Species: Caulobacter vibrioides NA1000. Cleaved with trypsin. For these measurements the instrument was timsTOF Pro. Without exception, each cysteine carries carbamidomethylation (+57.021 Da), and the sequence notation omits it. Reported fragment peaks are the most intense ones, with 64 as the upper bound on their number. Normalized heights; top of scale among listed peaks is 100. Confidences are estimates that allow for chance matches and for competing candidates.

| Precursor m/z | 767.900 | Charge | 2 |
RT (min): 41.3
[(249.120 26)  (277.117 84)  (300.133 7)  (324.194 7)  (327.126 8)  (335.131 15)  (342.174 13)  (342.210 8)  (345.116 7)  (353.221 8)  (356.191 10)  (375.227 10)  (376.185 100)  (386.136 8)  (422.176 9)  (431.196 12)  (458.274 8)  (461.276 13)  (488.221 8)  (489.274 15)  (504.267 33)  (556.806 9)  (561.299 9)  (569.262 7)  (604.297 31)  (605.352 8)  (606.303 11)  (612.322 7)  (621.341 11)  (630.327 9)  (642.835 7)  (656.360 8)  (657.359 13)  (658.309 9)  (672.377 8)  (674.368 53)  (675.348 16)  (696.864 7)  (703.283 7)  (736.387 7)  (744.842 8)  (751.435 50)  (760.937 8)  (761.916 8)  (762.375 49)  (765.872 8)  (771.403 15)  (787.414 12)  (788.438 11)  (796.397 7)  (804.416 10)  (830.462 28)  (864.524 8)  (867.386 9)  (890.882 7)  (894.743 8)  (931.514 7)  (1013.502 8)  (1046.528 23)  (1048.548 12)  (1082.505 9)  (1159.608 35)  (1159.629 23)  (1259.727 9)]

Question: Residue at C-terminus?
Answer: Lysine (K).

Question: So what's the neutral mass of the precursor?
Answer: Multiplying (m/z − 1.00728) by 2 gives a neutral mass of 1533.785 Da.

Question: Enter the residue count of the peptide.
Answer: The peptide has 14 residues.

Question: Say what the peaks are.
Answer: a2 at 249.120 | b2 at 277.117 | y3 at 375.227 | b3 at 376.185 | a4 at 461.276 | b4 at 489.274 | y4 at 504.267 | b5 at 604.297 | y12-NH3++ at 621.341 | y6-H2O at 656.360 | y6 at 674.368 | b7 at 762.375 | y8 at 830.462 | y9 at 931.514 | y10 at 1046.528 | y11 at 1159.629

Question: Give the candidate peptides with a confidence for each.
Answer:
1. FEVLDTGVGIELDK	99%